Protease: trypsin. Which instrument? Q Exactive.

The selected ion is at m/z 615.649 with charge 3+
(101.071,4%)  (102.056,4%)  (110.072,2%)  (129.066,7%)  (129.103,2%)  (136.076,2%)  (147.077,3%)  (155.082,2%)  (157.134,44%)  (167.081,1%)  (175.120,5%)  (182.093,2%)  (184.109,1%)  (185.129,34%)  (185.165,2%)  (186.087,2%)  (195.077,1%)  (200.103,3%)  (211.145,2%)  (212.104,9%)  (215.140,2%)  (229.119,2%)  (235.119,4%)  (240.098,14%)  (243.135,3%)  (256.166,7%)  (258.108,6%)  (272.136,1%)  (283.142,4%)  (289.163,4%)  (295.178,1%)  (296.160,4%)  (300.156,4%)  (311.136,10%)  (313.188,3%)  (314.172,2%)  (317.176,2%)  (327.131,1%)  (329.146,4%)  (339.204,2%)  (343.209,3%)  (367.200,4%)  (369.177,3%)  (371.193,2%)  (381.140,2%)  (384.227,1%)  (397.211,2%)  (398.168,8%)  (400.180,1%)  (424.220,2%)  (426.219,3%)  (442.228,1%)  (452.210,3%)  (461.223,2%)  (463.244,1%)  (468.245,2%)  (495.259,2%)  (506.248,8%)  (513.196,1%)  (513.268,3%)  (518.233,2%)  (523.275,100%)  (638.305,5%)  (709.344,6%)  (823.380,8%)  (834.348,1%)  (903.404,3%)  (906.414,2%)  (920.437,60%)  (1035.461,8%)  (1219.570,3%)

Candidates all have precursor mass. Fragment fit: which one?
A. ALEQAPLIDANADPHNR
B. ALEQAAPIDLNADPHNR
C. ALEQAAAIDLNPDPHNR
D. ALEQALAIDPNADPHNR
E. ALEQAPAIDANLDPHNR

D: ALEQALAIDPNADPHNR. The counts of b and y ions that match are 11 for A, 11 for B, 9 for C, 15 for D and 9 for E.

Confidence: confident, 99%
Fragment assignments: 523.275 y4; 920.437 y8; 157.134 a2; 185.129 b2; 240.098 internal-EQ-H2O; 311.136 internal-EQA-H2O; 212.104 internal-PN; 1035.461 y9; 506.248 y4-NH3; 398.168 internal-DPNA; 823.380 y7; 256.166 internal-ALA; 709.344 y6; 258.108 internal-EQ; 175.120 y1; 638.305 y5; 296.160 b3-H2O; 329.146 internal-EQA; 235.119 internal-PH; 101.071 Imm-Q; 102.056 Imm-E; 283.142 internal-PNA; 289.163 y2; 300.156 internal-AID; 313.188 internal-QAL; 903.404 y8-NH3; 200.103 internal-QA; 1219.570 y11; 426.219 y3; 452.210 y8-NH3^2; 513.268 b5; 243.135 internal-LE; 110.072 Imm-H; 314.172 b3; 229.119 internal-ID; 495.259 b5-H2O; 186.087 internal-NA; 518.233 y9^2; 371.193 internal-LEQ; 215.140 internal-LE-CO; 424.220 b4-H2O; 397.211 internal-AIDP; 184.109 internal-PN-CO; 272.136 y2-NH3; 442.228 b4; 327.131 internal-DPN; 384.227 internal-QALA